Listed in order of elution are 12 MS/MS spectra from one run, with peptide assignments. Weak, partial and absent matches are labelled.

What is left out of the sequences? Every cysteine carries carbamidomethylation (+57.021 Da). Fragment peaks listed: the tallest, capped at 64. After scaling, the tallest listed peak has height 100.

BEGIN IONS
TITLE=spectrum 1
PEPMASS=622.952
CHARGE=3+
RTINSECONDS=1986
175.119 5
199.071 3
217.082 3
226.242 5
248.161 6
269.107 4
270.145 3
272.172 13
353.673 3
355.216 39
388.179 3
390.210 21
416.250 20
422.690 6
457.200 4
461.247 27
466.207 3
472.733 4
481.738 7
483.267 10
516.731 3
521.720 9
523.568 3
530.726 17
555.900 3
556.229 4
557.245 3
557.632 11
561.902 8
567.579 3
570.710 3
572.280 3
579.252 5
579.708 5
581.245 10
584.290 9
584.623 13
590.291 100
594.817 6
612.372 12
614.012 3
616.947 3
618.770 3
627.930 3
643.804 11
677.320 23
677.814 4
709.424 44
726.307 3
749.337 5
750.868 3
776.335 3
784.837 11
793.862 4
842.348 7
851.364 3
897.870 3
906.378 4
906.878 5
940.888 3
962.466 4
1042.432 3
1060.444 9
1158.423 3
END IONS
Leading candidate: KRS(ph)EPPS(ph)SEPPVPATK (prob. 0.95)
Intensity explained: 59%
Bonds covered: 6 of 15
Precursor neutral mass: 1865.834 Da
Peak identities:
| m/z | ion |
|---|---|
| 248.161 | y2 |
| 416.250 | y4 |
| 612.372 | y6 |
| 709.424 | y7 |
| 355.216 | y7^2 |
| 643.804 | y12^2 |
| 581.245 | b4 |
| 388.179 | b6^2 |
| 1158.423 | b9 |
| 726.307 | b12^2 |
| 594.817 | y12-H3PO4^2 |
| 483.267 | b4-H3PO4 |
| 422.690 | b7-H3PO4^2 |
| 466.207 | b8-H3PO4^2 |
| 1060.444 | b9-H3PO4 |
| 530.726 | b9-H3PO4^2 |
| 570.710 | b9-H2O^2 |
| 579.252 | b10-H3PO4^2 |
| 677.320 | b12-H3PO4^2 |
| 590.291 | prec-H3PO4^3 |
| 616.947 | prec-H2O^3 |
| 199.071 | int SE-H2O |
| 217.082 | int SE |
| 270.145 | int PAT |

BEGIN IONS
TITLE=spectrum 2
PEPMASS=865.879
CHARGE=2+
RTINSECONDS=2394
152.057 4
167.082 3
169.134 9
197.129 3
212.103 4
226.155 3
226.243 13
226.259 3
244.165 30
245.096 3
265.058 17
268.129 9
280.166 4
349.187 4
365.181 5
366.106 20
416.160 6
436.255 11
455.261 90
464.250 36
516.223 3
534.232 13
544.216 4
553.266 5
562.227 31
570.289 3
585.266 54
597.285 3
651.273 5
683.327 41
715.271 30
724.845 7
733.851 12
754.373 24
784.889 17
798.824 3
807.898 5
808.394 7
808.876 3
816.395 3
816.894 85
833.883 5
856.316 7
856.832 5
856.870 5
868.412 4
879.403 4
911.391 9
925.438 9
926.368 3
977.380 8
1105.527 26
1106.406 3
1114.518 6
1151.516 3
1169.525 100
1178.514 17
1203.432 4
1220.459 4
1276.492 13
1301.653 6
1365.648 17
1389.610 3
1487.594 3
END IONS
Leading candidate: S(ph)PTPVPM(ox)GNPSDPNPK (prob. 0.98)
Intensity explained: 82%
Bonds covered: 9 of 15
Precursor neutral mass: 1729.743 Da
Peak identities:
| m/z | ion |
|---|---|
| 244.165 | y2 |
| 455.261 | y4 |
| 570.289 | y5 |
| 754.373 | y7 |
| 868.412 | y8 |
| 925.438 | y9 |
| 1169.525 | y11 |
| 585.266 | y11^2 |
| 1365.648 | y13 |
| 683.327 | y13^2 |
| 733.851 | y14^2 |
| 265.058 | b2 |
| 366.106 | b3 |
| 562.227 | b5 |
| 977.380 | b9 |
| 1276.492 | b12 |
| 1487.594 | b14 |
| 226.155 | y2-H2O |
| 553.266 | y5-NH3 |
| 1105.527 | y11-CH4SO |
| 1151.516 | y11-H2O |
| 1301.653 | y13-CH4SO |
| 724.845 | y14-H2O^2 |
| 167.082 | b2-H3PO4 |
| 268.129 | b3-H3PO4 |
| 365.181 | b4-H3PO4 |
| 464.250 | b5-H3PO4 |
| 544.216 | b5-H2O |
| 879.403 | b9-H3PO4 |
| 1178.514 | b12-H3PO4 |
| 1389.610 | b14-H3PO4 |
| 534.232 | a5 |
| 816.894 | prec-H3PO4^2 |
| 833.883 | prec-CH4SO^2 |
| 856.870 | prec-H2O^2 |
| 169.134 | int PV-CO |
| 197.129 | int PV |
| 212.103 | int NP |
| 245.096 | int PM(ox) |
| 416.160 | int PM(ox)GN |

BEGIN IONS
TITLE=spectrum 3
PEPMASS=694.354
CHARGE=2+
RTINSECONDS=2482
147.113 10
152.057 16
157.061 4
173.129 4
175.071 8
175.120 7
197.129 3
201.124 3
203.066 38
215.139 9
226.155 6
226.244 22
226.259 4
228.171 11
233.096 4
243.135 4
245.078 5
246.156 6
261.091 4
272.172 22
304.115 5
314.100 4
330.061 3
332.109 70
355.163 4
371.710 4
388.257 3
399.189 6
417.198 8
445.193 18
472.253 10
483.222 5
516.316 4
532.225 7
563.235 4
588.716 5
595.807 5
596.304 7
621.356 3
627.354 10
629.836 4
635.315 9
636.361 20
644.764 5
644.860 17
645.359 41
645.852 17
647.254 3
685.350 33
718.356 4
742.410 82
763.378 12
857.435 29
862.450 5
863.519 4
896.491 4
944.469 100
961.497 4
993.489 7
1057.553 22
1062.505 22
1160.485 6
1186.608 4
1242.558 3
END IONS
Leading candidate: EPIS(ph)PKPLSSPR (prob. 0.45); alternatively EPISPKPLSS(ph)PR (prob. 0.35); alternatively EPISPKPLS(ph)SPR (prob. 0.05)
Same sequence; the site is what is uncertain.
Precursor neutral mass: 1386.693 Da
Peak identities for the first candidate:
| m/z | ion |
|---|---|
| 175.120 | y1 |
| 272.172 | y2 |
| 629.836 | y11^2 |
| 863.519 | y8-H2O |
| 645.359 | prec-H3PO4^2 |
| 685.350 | prec-H2O^2 |

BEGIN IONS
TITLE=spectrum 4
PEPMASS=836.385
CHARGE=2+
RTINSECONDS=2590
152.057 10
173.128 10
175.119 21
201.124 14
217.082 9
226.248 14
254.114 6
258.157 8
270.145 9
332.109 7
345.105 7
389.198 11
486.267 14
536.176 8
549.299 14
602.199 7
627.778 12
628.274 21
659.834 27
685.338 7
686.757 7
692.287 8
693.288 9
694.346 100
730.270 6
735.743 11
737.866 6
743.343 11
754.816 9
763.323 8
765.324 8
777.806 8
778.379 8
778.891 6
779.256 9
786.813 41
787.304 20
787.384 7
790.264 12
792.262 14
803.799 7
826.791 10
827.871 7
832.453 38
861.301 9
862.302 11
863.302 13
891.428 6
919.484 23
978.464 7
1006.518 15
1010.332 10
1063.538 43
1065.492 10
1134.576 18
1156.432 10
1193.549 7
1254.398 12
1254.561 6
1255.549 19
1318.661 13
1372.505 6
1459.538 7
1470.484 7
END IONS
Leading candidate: VSS(ph)PSAGSSPSVSSSIR (prob. 0.98)
Intensity explained: 41%
Bonds covered: 8 of 16
Precursor neutral mass: 1670.755 Da
Peak identities:
| m/z | ion |
|---|---|
| 175.119 | y1 |
| 549.299 | y5 |
| 832.453 | y8 |
| 919.484 | y9 |
| 1006.518 | y10 |
| 1063.538 | y11 |
| 1134.576 | y12 |
| 1318.661 | y14 |
| 659.834 | y14^2 |
| 694.346 | y15-H3PO4^2 |
| 737.866 | y16-H3PO4^2 |
| 827.871 | prec-NH3^2 |
| 173.128 | int SI-CO |
| 201.124 | int SI |

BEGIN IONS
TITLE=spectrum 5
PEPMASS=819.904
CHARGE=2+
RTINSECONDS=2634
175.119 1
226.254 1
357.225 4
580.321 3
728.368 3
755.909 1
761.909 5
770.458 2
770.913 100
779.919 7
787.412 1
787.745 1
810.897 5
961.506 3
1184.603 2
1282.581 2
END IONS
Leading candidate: LSRPGS(ph)GSVSGLASQR (prob. 0.55); alternatively other (prob. 0.45)
Precursor neutral mass: 1637.793 Da
Peak identities:
| m/z | ion |
|---|---|
| 175.119 | y1 |
| 961.506 | y10 |
| 1282.581 | y13 |
| 357.225 | b3 |
| 1184.603 | y13-H3PO4 |
| 580.321 | b6-H3PO4 |
| 770.913 | prec-H3PO4^2 |
| 810.897 | prec-H2O^2 |

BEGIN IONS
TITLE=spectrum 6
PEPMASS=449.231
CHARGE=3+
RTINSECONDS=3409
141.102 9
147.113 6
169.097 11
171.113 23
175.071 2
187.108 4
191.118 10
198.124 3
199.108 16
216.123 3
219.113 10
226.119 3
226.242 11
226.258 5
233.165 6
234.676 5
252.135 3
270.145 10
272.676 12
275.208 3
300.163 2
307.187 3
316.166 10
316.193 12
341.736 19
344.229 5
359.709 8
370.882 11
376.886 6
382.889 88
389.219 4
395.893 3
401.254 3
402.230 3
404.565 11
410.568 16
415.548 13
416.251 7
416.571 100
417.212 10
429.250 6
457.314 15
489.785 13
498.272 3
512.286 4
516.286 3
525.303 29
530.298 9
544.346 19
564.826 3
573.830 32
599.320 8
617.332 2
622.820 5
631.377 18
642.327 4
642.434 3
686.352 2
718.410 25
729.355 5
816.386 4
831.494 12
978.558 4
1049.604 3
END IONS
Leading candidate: TPAFLSSSLS(ph)KK (prob. 0.90); alternatively TPAFLSSS(ph)LSKK (prob. 0.10)
Same sequence; the site is what is uncertain.
Intensity explained: 71%
Bonds covered: 9 of 11
Precursor neutral mass: 1344.671 Da
Peak identities for the first candidate:
| m/z | ion |
|---|---|
| 147.113 | y1 |
| 275.208 | y2 |
| 642.327 | y5 |
| 729.355 | y6 |
| 816.386 | y7 |
| 622.820 | y11^2 |
| 415.548 | y11^3 |
| 199.108 | b2 |
| 270.145 | b3 |
| 417.212 | b4 |
| 530.298 | b5 |
| 617.332 | b6 |
| 344.229 | y3-H3PO4 |
| 457.314 | y4-H3PO4 |
| 544.346 | y5-H3PO4 |
| 272.676 | y5-H3PO4^2 |
| 631.377 | y6-H3PO4 |
| 316.193 | y6-H3PO4^2 |
| 718.410 | y7-H3PO4 |
| 359.709 | y7-H3PO4^2 |
| 831.494 | y8-H3PO4 |
| 416.251 | y8-H3PO4^2 |
| 978.558 | y9-H3PO4 |
| 489.785 | y9-H3PO4^2 |
| 1049.604 | y10-H3PO4 |
| 525.303 | y10-H3PO4^2 |
| 573.830 | y11-H3PO4^2 |
| 252.135 | b3-H2O |
| 512.286 | b5-H2O |
| 599.320 | b6-H2O |
| 686.352 | b7-H2O |
| 171.113 | a2 |
| 389.219 | a4 |
| 416.571 | prec-H3PO4^3 |
| 141.102 | int PA-CO |
| 169.097 | int PA |
| 175.071 | int SS |
| 191.118 | int AF-CO |
| 219.113 | int AF |
| 316.166 | int PAF |
| 429.250 | int PAFL |
| 516.286 | int PAFLS |

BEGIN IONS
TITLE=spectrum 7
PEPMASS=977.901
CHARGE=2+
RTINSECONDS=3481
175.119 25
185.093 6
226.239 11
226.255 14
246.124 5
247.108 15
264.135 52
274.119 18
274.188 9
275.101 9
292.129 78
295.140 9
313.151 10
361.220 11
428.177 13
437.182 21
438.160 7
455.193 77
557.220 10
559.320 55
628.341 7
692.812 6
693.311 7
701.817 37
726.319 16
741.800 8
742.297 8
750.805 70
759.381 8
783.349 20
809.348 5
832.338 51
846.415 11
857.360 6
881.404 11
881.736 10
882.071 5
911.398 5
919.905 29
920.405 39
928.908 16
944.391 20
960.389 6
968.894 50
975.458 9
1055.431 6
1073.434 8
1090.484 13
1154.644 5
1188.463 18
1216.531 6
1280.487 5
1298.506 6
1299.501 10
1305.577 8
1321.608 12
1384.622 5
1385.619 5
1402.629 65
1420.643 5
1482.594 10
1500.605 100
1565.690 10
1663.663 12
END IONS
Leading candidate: QYYPSQDESMS(ph)PTSVR (prob. 0.99)
Intensity explained: 82%
Bonds covered: 11 of 15
Precursor neutral mass: 1953.787 Da
Peak identities:
| m/z | ion |
|---|---|
| 175.119 | y1 |
| 274.188 | y2 |
| 361.220 | y3 |
| 559.320 | y5 |
| 726.319 | y6 |
| 857.360 | y7 |
| 944.391 | y8 |
| 1073.434 | y9 |
| 1188.463 | y10 |
| 1500.605 | y13 |
| 750.805 | y13^2 |
| 1663.663 | y14 |
| 832.338 | y14^2 |
| 292.129 | b2 |
| 455.193 | b3 |
| 628.341 | y6-H3PO4 |
| 759.381 | y7-H3PO4 |
| 846.415 | y8-H3PO4 |
| 975.458 | y9-H3PO4 |
| 1055.431 | y9-H2O |
| 1090.484 | y10-H3PO4 |
| 1299.501 | y11-NH3 |
| 1305.577 | y12-H3PO4 |
| 1402.629 | y13-H3PO4 |
| 1482.594 | y13-H2O |
| 701.817 | y13-H3PO4^2 |
| 741.800 | y13-H2O^2 |
| 742.297 | y13-NH3^2 |
| 1565.690 | y14-H3PO4 |
| 783.349 | y14-H3PO4^2 |
| 274.119 | b2-H2O |
| 275.101 | b2-NH3 |
| 437.182 | b3-H2O |
| 1298.506 | b11-H3PO4 |
| 264.135 | a2 |
| 928.908 | prec-H3PO4^2 |
| 968.894 | prec-H2O^2 |
| 185.093 | int PS |
| 295.140 | int PSQ-H2O |
| 313.151 | int PSQ |
| 428.177 | int PSQD |
| 557.220 | int PSQDE |

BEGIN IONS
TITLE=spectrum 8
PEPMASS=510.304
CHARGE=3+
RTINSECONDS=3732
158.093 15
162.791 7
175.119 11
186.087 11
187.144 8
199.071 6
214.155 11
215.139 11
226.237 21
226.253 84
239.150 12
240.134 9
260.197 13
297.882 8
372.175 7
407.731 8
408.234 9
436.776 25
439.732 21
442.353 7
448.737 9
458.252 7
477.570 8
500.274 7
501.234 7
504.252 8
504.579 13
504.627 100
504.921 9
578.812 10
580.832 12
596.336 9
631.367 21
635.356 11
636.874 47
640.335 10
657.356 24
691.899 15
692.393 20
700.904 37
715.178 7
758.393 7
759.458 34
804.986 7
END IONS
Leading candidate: KQLASELKEELLK (prob. 0.99)
Intensity explained: 55%
Bonds covered: 8 of 12
Precursor neutral mass: 1527.890 Da
Peak identities:
| m/z | ion |
|---|---|
| 260.197 | y2 |
| 187.144 | y3^2 |
| 631.367 | y5 |
| 759.458 | y6 |
| 436.776 | y7^2 |
| 636.874 | y11^2 |
| 700.904 | y12^2 |
| 657.356 | b6 |
| 578.812 | b10^2 |
| 635.356 | b11^2 |
| 691.899 | b12^2 |
| 692.393 | y12-NH3^2 |
| 239.150 | b2-H2O |
| 240.134 | b2-NH3 |
| 640.335 | b6-NH3 |
| 504.627 | prec-NH3^3 |
| 372.175 | int EEL |
| 500.274 | int ELKE |

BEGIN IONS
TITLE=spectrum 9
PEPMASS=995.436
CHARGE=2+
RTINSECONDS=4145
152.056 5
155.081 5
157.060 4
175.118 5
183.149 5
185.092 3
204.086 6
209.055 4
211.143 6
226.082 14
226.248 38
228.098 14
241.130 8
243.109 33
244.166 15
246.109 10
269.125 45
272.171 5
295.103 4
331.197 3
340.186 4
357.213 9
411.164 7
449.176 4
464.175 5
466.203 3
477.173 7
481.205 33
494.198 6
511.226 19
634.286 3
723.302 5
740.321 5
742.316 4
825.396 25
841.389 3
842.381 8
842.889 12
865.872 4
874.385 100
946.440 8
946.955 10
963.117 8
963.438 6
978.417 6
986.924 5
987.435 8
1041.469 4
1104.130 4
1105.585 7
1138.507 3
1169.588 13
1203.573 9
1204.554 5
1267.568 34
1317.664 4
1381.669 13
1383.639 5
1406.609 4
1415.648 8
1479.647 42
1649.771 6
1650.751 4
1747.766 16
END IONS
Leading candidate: NQPGNPDPEAEVM(ox)ALS(ph)PK (prob. 0.90)
Intensity explained: 71%
Bonds covered: 8 of 17
Precursor neutral mass: 1988.857 Da
Peak identities:
| m/z | ion |
|---|---|
| 244.166 | y2 |
| 411.164 | y3 |
| 742.316 | y6 |
| 841.389 | y7 |
| 1041.469 | y9 |
| 1267.568 | y11 |
| 634.286 | y11^2 |
| 1479.647 | y13 |
| 740.321 | y13^2 |
| 1747.766 | y16 |
| 874.385 | y16^2 |
| 243.109 | b2 |
| 511.226 | b5 |
| 723.302 | b7 |
| 1169.588 | y11-H3PO4 |
| 1203.573 | y11-CH4SO |
| 1381.669 | y13-H3PO4 |
| 1415.648 | y13-CH4SO |
| 1649.771 | y16-H3PO4 |
| 825.396 | y16-H3PO4^2 |
| 842.381 | y16-CH4SO^2 |
| 865.872 | y16-NH3^2 |
| 226.082 | b2-NH3 |
| 494.198 | b5-NH3 |
| 946.440 | prec-H3PO4^2 |
| 963.438 | prec-CH4SO^2 |
| 986.924 | prec-NH3^2 |
| 155.081 | int PG |
| 269.125 | int PGN |
| 449.176 | int ALS(ph)P |
| 481.205 | int PGNPD |
| 842.889 | y16-CH4SO^2+i |

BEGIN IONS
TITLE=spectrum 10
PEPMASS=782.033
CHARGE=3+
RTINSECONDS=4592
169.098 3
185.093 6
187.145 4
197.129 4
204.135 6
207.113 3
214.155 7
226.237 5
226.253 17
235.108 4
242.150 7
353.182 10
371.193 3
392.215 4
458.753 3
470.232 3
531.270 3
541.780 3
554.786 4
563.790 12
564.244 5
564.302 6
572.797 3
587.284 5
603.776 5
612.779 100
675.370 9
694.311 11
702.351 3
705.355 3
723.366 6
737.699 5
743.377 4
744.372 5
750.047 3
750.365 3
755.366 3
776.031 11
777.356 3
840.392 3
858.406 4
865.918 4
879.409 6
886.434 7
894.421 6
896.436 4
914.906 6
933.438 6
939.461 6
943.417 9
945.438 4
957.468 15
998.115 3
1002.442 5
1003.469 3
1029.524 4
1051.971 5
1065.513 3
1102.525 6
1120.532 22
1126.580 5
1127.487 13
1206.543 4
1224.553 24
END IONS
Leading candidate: FSPSPAPSSVYPPSTS(ph)PSVASSK (prob. 0.70); alternatively FSPSPAPSSVYPPST(ph)SPSVASSK (prob. 0.15); alternatively other (prob. 0.15)
Same sequence; the site is what is uncertain.
Precursor neutral mass: 2343.077 Da
Peak identities for the first candidate:
| m/z | ion |
|---|---|
| 392.215 | y4 |
| 675.370 | y7 |
| 943.417 | y9 |
| 1224.553 | y12 |
| 612.779 | y12^2 |
| 694.311 | y13^2 |
| 879.409 | y17^2 |
| 235.108 | b2 |
| 587.284 | b6 |
| 858.406 | b9 |
| 957.468 | b10 |
| 1120.532 | b11 |
| 1029.524 | y11-H3PO4 |
| 1126.580 | y12-H3PO4 |
| 1206.543 | y12-H2O |
| 563.790 | y12-H3PO4^2 |
| 603.776 | y12-H2O^2 |
| 840.392 | b9-H2O |
| 939.461 | b10-H2O |
| 1102.525 | b11-H2O |
| 207.113 | a2 |
| 776.031 | prec-H2O^3 |
| 169.098 | int PA |
| 185.093 | int SP |
| 353.182 | int PSPA |
| 371.193 | int PSSV |

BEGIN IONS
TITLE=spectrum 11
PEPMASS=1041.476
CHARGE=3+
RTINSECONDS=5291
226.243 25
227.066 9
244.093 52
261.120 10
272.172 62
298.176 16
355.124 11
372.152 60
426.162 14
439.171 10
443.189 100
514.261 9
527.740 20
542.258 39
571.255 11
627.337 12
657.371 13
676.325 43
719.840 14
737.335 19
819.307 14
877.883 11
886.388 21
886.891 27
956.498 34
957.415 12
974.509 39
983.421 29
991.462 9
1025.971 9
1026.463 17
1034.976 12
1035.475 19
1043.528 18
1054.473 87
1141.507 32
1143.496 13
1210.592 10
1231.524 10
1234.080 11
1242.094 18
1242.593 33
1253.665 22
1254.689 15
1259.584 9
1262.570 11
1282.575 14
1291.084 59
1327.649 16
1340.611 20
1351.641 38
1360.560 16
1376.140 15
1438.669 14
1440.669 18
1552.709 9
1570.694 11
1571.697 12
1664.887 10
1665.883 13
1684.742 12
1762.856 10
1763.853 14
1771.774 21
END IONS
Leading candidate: DQQAVGYM(ox)ANHEPLNSPLSPGYGLQS(ph)PR (prob. 0.99)
Intensity explained: 84%
Bonds covered: 16 of 27
Precursor neutral mass: 3121.406 Da
Peak identities:
| m/z | ion |
|---|---|
| 272.172 | y2 |
| 439.171 | y3 |
| 737.335 | y6 |
| 957.415 | y8 |
| 1054.473 | y9 |
| 527.740 | y9^2 |
| 1141.507 | y10 |
| 571.255 | y10^2 |
| 1351.641 | y12 |
| 676.325 | y12^2 |
| 1438.669 | y13 |
| 719.840 | y13^2 |
| 1552.709 | y14 |
| 1762.856 | y16 |
| 1262.570 | y22^2 |
| 1291.084 | y23^2 |
| 1340.611 | y24^2 |
| 1376.140 | y25^2 |
| 244.093 | b2 |
| 372.152 | b3 |
| 443.189 | b4 |
| 542.258 | b5 |
| 1231.524 | b11 |
| 1360.560 | b12 |
| 1570.694 | b14 |
| 1684.742 | b15 |
| 1771.774 | b16 |
| 886.388 | b16^2 |
| 991.462 | b18^2 |
| 1034.976 | b19^2 |
| 956.498 | y9-H3PO4 |
| 1043.528 | y10-H3PO4 |
| 1253.665 | y12-H3PO4 |
| 627.337 | y12-H3PO4^2 |
| 1664.887 | y16-H3PO4 |
| 1242.094 | y23-H3PO4^2 |
| 1282.575 | y23-NH3^2 |
| 227.066 | b2-NH3 |
| 355.124 | b3-NH3 |
| 426.162 | b4-NH3 |
| 877.883 | b16-NH3^2 |
| 1025.971 | b19-H2O^2 |
| 1026.463 | b19-NH3^2 |
| 514.261 | a5 |
| 1035.475 | prec-H2O^3 |
| 298.176 | int SPL |
| 886.891 | b16^2+i |
| 1242.593 | y23-H3PO4^2+i |
| 1571.697 | b14+i |
| 1665.883 | y16-H3PO4+i |
| 1763.853 | y16+i |

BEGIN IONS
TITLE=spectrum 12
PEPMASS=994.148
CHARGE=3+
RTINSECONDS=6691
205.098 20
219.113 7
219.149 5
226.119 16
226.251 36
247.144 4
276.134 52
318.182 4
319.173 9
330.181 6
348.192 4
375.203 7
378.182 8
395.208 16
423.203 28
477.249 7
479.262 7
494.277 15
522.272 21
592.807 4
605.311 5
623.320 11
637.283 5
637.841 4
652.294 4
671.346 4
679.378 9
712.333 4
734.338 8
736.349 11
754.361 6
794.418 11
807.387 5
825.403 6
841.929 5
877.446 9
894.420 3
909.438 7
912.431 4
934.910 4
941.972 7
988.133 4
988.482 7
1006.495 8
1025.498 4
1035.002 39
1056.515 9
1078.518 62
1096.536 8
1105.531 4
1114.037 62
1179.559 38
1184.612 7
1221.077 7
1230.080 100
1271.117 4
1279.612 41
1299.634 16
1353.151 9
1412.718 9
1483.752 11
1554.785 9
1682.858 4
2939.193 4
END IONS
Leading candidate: GFAFVTMASGEEAQAAIDKFDTFQVSGR (prob. 0.99)
Intensity explained: 84%
Bonds covered: 21 of 27
Precursor neutral mass: 2979.422 Da
Peak identities:
| m/z | ion |
|---|---|
| 319.173 | y3 |
| 794.418 | y7 |
| 909.438 | y8 |
| 1056.515 | y9 |
| 1184.612 | y10 |
| 592.807 | y10^2 |
| 1299.634 | y11 |
| 1412.718 | y12 |
| 1483.752 | y13 |
| 1554.785 | y14 |
| 1682.858 | y15 |
| 841.929 | y15^2 |
| 877.446 | y16^2 |
| 941.972 | y17^2 |
| 1006.495 | y18^2 |
| 1035.002 | y19^2 |
| 1078.518 | y20^2 |
| 1114.037 | y21^2 |
| 1179.559 | y22^2 |
| 1230.080 | y23^2 |
| 1279.612 | y24^2 |
| 1353.151 | y25^2 |
| 205.098 | b2 |
| 276.134 | b3 |
| 423.203 | b4 |
| 522.272 | b5 |
| 623.320 | b6 |
| 754.361 | b7 |
| 825.403 | b8 |
| 912.431 | b9 |
| 1105.531 | y21-NH3^2 |
| 1221.077 | y23-H2O^2 |
| 605.311 | b6-H2O |
| 736.349 | b7-H2O |
| 807.387 | b8-H2O |
| 894.420 | b9-H2O |
| 395.208 | a4 |
| 494.277 | a5 |
| 988.133 | prec-H2O^3 |
| 219.113 | int FA |
| 219.149 | int FV-CO |
| 247.144 | int FV |
| 318.182 | int AFV |
| 330.181 | int FVT-H2O |
| 348.192 | int FVT |
| 375.203 | int FQV |

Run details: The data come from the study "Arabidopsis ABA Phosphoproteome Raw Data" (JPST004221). The biological source of the sample is Arabidopsis thaliana. Recorded for this sample: strain: Col-0; genotype: wild type; material: shoot; treatment: abscisic acid (ABA); dose: 50 µM; time: 90 min; extract: phosphopeptide enrichment (HAMMOC). Proteins were digested with trypsin. Instrument and fragmentation method: Q Exactive, HCD.